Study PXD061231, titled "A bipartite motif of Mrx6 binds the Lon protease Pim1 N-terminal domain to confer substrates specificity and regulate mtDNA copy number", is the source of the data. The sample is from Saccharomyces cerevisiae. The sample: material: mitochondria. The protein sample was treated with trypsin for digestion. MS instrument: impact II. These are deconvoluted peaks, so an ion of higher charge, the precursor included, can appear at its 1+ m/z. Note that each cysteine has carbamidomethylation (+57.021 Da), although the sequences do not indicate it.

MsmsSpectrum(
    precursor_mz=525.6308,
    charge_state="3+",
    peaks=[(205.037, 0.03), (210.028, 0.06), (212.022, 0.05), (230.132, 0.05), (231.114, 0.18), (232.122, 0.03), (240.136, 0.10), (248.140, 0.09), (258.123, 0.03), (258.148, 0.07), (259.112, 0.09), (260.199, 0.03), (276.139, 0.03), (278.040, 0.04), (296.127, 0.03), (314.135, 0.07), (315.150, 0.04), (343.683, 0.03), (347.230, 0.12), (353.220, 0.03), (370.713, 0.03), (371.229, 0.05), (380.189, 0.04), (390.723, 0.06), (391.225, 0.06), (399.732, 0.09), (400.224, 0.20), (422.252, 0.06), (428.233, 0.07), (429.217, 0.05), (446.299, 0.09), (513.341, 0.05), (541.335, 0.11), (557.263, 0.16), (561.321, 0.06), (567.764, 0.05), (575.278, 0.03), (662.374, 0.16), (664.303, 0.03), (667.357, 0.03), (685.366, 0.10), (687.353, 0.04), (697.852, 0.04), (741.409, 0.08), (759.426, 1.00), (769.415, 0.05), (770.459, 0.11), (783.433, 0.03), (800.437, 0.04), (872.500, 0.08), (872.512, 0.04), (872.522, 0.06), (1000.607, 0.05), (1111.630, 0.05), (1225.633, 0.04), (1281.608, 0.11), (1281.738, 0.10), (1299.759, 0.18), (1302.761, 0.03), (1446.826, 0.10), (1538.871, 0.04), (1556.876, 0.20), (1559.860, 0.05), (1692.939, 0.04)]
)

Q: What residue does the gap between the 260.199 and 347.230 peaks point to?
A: Observed difference: 87.031. Matching residue: serine (S). Residue mass: 87.032.

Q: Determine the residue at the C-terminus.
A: That is lysine (K).

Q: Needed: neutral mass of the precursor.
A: 1573.871 Da, calculated as (m/z − 1.00728) × 3.

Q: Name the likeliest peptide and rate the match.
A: QFGLEKLPTDVSLK (0.99)

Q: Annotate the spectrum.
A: 240.136 -> internal EK-H2O | 248.140 -> a2 | 258.123 -> b2-H2O | 258.148 -> internal EK | 259.112 -> b2-NH3 | 260.199 -> y2 | 276.139 -> b2 | 296.127 -> internal PTD-H2O | 314.135 -> internal PTD | 343.683 -> b6-NH3^2 | 347.230 -> y3 | 353.220 -> internal LEK-H2O | 371.229 -> internal LEK | 399.732 -> b7-H2O^2 | 400.224 -> b7-NH3^2 | 428.233 -> b4-H2O | 429.217 -> b4-NH3 | 446.299 -> y4 | 561.321 -> y5 | 662.374 -> y6 | 685.366 -> b6-H2O | 759.426 -> y7 | 872.512 -> y8 | 1000.607 -> y9 | 1111.630 -> y10-H2O | 1281.738 -> y12-H2O | 1299.759 -> y12 | 1446.826 -> y13

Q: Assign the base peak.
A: For m/z 759.426, the assignment is y7: the last 7 residues (PTDVSLK), charge 1+.

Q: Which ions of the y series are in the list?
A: y2, y3, y4, y5, y6, y7, y8, y9, y12 and y13.